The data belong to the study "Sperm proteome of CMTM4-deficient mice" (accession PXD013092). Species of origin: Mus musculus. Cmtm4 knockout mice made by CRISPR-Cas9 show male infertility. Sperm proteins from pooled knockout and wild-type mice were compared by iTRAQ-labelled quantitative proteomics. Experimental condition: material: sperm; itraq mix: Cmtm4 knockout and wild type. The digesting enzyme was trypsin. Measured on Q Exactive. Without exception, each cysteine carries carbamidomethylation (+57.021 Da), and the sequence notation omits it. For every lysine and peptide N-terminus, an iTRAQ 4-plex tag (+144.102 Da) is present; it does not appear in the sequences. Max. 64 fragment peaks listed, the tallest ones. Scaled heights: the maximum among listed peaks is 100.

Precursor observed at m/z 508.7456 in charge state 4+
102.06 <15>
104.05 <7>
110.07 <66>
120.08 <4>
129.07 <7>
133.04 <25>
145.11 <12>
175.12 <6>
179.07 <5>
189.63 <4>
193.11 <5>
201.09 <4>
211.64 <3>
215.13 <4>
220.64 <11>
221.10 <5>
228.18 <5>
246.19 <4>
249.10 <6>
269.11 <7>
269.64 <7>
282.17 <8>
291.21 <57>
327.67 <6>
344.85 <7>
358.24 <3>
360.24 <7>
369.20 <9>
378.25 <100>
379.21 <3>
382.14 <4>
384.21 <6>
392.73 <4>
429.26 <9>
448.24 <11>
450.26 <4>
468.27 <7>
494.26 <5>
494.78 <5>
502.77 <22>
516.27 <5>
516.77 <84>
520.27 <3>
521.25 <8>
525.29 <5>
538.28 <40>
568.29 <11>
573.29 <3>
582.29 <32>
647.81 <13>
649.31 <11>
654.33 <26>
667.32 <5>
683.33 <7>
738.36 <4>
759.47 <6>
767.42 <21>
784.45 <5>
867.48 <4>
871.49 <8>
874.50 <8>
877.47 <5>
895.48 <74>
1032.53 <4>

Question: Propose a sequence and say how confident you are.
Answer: {"HSVGELQHMMAECSK": "99%"}

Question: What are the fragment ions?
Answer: immonium E (102.06) | immonium M (104.05) | immonium H (110.07) | immonium C(cam) (133.04) | cleaved tag (145.11) | y2^2 (189.63) | internal AE (201.09) | internal HM (269.11) | y3^2 (269.64) | b1 (282.17) | y1 (291.21) | b5^2 (327.67) | b8^3 (344.85) | y2-H2O (360.24) | b2 (369.20) | y2 (378.25) | internal LQH (379.21) | b6^2 (384.21) | b7^2 (448.24) | b3-H2O (450.26) | b3 (468.27) | b8^2 (516.77) | y3-H2O (520.27) | y3-NH3 (521.25) | b4 (525.29) | y3 (538.28) | b9-H2O^2 (573.29) | b9^2 (582.29) | b10^2 (647.81) | y4-H2O (649.31) | b5 (654.33) | y4 (667.32) | b11^2 (683.33) | y5 (738.36) | b6 (767.42) | a7 (867.48) | b7-H2O (877.47) | b7 (895.48) | b8 (1032.53)

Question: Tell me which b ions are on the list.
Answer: b1, b2, b3, b4, b5, b6, b7, b8, b9, b10 and b11.

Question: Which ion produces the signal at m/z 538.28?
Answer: Assignment for m/z 538.28: y3, i.e. the last 3 residues (CSK), charge 1+.

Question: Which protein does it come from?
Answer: Carnitine O-palmitoyltransferase 2, mitochondrial (Cpt2, P52825), residues 523 to 537.